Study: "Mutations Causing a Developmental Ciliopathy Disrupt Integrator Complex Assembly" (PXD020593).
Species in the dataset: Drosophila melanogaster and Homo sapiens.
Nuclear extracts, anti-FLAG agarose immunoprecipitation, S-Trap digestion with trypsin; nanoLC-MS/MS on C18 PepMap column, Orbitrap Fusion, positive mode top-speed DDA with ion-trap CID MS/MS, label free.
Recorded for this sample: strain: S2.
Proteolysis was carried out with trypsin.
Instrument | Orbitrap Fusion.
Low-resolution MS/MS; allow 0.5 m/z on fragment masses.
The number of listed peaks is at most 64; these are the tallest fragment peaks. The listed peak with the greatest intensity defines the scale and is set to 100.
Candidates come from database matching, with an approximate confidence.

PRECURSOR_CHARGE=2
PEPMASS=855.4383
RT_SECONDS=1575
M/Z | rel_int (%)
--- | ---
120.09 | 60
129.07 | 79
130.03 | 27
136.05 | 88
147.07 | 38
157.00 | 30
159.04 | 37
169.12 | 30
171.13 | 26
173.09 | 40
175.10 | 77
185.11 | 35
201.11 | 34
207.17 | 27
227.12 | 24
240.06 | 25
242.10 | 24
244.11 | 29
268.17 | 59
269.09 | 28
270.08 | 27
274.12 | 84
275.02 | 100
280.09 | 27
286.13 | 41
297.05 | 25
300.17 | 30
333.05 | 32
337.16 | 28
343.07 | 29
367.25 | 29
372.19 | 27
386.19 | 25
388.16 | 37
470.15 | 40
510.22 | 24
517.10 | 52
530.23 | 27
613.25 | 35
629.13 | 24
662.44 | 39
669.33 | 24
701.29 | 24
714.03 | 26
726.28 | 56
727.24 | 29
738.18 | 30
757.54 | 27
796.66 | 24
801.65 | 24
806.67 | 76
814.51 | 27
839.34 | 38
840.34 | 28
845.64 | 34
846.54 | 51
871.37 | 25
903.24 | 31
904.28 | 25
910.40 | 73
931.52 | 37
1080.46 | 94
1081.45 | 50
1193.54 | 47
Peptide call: NC[+57.0215]LELGLAIGEHLDR
Estimated probability: 99%
Mods: carbamidomethylation on C2 | Elemental formula: C72H120N22O24S | Precursor mass error: +3.2 ppm | Backbone bonds with an ion: 8 of 14 | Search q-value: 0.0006 | From protein: Ribosomal RNA-processing protein 42 (Rrp42, Q29QQ9) | Residues: 257-271 | Protein's organism: Drosophila melanogaster | Residues the ladder does not order: N1-C2, G6-L7, G10-D14
Peaks accounted for: 175.10 = y(1) | 726.28 = y(6) | 839.34 = y(7) | 910.40 = y(8) | 1080.46 = y(10) | 1193.54 = y(11) | 275.02 = b(2) | 388.16 = b(3) | 517.10 = b(4) | 871.37 = b(8) | 157.00 = y(1)-H2O | 386.19 = y(3)-NH3 | 669.33 = y(5) or b(6)-H2O | 846.54 = p-H2O++ | 727.24 = y(6) 13C | 1081.45 = y(10) 13C